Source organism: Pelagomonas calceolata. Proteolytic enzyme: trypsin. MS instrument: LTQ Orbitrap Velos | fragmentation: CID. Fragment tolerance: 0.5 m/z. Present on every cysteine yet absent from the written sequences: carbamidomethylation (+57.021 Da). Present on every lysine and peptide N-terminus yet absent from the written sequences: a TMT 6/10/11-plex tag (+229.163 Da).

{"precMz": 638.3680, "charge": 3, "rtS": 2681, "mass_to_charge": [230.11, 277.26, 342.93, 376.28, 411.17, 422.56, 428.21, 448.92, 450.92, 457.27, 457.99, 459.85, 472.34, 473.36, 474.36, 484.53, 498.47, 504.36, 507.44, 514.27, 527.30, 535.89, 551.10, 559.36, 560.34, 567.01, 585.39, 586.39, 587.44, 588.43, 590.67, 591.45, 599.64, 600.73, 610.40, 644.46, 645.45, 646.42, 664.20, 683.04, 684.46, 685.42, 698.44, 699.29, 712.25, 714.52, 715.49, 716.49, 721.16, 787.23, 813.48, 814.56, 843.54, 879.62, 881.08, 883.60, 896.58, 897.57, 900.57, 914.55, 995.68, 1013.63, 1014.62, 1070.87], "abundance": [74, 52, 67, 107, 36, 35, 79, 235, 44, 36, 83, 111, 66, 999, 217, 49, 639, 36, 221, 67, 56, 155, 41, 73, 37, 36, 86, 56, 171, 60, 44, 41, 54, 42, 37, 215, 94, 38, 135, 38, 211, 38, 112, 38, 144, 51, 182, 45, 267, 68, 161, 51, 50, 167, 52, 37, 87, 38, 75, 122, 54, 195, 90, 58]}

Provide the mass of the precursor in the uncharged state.
From (m/z − 1.00728) × 3 we get 1912.082 Da.

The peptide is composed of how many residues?
It contains 15 residues.

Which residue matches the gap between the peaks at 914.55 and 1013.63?
The step is 99.08; valine (V) has residue mass 99.07 and matches it.

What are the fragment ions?
376.28 -> y(1)+, 448.92 -> b(7)-H2O++, 450.92 -> y(7)++, 457.99 -> b(7)++, 473.36 -> y(2)+, 474.36 -> y(2)+ 13C, 498.47 -> b(8)-H2O++, 507.44 -> b(8)++, 514.27 -> b(3)+, 535.89 -> b(9)++, 585.39 -> b(4)+, 587.44 -> y(3)+, 588.43 -> y(3)+ 13C, 644.46 -> y(4)+, 645.45 -> y(4)+ 13C, 664.20 -> b(12)++, 684.46 -> b(5)+, 685.42 -> b(5)+ 13C, 698.44 -> y(5)-NH3+, 699.29 -> y(5)-NH3+ 13C, 715.49 -> y(5)+, 716.49 -> y(5)+ 13C, 721.16 -> b(13)++, 813.48 -> b(6)+, 814.56 -> b(6)+ 13C, 843.54 -> y(6)+, 896.58 -> b(7)-H2O+, 897.57 -> b(7)-H2O+ 13C, 900.57 -> y(7)+, 914.55 -> b(7)+, 1013.63 -> b(8)+, 1014.62 -> b(8)+ 13C

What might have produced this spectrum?
VGQAVETVGQAGNPK (confidence 0.99)

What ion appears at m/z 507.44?
Ion b(8)++ is the peak at m/z 507.44: the first 8 residues (VGQAVETV), charge 2+.

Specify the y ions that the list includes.
y1, y2, y3, y4, y5, y6 and y7.

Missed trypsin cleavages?
Missed cleavages: none.